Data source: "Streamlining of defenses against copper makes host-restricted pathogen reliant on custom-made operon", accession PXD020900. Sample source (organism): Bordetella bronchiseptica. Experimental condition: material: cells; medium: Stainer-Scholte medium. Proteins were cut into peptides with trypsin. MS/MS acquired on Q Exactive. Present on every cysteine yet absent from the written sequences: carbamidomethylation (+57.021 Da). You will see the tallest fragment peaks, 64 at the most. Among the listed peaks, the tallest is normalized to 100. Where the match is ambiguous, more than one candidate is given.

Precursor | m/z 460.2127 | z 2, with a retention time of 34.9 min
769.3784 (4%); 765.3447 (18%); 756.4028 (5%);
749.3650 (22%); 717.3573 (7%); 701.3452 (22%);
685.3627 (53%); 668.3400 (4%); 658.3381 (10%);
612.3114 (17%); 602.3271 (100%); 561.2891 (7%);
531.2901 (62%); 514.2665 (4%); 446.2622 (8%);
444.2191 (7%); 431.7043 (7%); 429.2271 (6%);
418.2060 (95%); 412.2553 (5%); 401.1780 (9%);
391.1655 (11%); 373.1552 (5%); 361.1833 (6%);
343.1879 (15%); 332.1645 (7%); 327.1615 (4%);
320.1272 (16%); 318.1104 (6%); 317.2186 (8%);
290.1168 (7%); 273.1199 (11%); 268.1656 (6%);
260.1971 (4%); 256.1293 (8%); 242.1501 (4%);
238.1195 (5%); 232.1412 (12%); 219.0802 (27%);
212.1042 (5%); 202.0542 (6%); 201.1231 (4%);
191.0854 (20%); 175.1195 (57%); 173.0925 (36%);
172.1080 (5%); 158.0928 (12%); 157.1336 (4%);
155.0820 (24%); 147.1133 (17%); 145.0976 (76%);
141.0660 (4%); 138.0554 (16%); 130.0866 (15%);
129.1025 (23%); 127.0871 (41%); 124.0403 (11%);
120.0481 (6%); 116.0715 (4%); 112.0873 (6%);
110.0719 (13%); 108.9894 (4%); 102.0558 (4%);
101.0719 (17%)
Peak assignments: 147.11 = y1 | 260.20 = y2 | 317.22 = y3 | 446.26 = y4 | 561.29 = y5 | 765.34 = y7 | 431.70 = y8 2+ | 155.08 = b2 | 212.10 = b3 | 129.10 = y1-H2O | 130.09 = y1-NH3 | 701.35 = y7-CH4SO | 127.09 = a2 | 102.06 = immonium E
Peptide call: GPGM[Oxidation]DEGLK (prob. 90%)
Monoisotopic mass: 918.4117 Da | Explained intensity: 19% | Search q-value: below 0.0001 | Order not fixed by the main ion series: none